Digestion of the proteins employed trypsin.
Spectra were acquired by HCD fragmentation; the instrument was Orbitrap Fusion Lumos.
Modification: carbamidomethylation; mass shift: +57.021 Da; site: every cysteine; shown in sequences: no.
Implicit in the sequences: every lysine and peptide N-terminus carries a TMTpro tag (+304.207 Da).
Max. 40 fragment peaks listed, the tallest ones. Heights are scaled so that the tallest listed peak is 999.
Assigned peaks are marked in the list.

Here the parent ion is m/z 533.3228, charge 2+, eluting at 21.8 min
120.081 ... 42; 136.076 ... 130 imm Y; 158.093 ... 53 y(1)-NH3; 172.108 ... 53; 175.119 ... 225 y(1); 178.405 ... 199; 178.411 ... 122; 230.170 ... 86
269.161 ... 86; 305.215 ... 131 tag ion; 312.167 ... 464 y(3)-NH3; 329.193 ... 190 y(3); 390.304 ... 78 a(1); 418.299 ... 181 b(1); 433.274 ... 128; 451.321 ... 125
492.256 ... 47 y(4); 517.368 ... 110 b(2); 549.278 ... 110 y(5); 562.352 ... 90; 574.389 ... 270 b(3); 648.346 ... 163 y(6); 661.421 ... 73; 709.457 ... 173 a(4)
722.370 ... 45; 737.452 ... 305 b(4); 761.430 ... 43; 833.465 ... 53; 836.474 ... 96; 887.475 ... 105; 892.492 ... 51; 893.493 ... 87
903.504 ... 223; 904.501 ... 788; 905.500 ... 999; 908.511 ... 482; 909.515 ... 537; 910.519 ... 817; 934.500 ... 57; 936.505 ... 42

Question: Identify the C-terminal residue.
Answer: R = arginine.

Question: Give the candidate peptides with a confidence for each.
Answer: LVGYPGR, probability 99%

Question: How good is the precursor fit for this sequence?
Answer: Calculation gives m/z 533.3224, hence an error of +0.7 ppm.

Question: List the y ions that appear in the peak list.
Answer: y1, y3, y4, y5 and y6.

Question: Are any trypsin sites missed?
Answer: No site was missed.